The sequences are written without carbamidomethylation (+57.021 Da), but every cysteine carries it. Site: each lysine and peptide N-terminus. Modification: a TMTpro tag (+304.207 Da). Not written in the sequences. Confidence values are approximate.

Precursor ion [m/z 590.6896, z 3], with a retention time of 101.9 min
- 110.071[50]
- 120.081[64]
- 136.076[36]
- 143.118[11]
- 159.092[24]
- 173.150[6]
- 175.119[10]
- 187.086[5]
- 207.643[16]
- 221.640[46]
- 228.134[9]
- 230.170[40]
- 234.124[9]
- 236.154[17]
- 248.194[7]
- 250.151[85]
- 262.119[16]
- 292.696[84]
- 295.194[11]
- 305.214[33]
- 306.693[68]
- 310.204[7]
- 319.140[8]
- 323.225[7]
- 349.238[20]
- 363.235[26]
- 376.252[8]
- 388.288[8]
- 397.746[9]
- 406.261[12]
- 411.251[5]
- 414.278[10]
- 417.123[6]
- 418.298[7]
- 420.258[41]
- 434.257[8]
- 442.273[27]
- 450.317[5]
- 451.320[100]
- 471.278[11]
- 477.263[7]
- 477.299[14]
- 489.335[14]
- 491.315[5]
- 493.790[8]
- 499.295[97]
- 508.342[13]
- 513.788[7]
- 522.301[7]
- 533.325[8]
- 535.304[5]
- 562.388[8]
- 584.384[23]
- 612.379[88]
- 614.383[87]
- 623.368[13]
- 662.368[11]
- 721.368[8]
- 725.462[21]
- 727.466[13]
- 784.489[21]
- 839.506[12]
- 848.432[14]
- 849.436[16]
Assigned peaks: 451.32 is y1 +K, 614.38 is y2 +Y, 727.47 is y3 +I, 784.49 is y4 +G, 442.27 is b1 +H, 221.64 is b1^2+, 499.30 is b2 +G, 250.15 is b2^2+, 612.38 is b3 +L, 306.69 is b3^2+, 725.46 is b4 +I, 363.24 is b4^2+, 839.51 is b5 +N, 420.26 is b5^2+, 493.79 is b6^2+ +F, 522.30 is b7^2+ +G, 411.25 is b5-H2O^2+, 513.79 is b7-NH3^2+, 414.28 is a1, 584.38 is a3, 228.13 is internal IN, 234.12 is internal NF-CO, 262.12 is internal NF, 319.14 is internal NFG, 110.07 is imm. H, 120.08 is imm. F, 136.08 is imm. Y, 305.21 is tag ion
Candidate: HGLINFGIYK
Reliability: very strong, 99%
Error: -0.9 ppm | Matched intensity: 68% | Source protein: Lysine-specific histone demethylase 1A (KDM1A, O60341) | Taxon: Homo sapiens | Observed mass: 1769.047 Da

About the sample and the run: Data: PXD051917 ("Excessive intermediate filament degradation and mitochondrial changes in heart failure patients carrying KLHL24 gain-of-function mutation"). The sample was prepared from Homo sapiens. Digestion enzyme: trypsin. Fragment spectra were generated by HCD and measured on Orbitrap Exploris 480.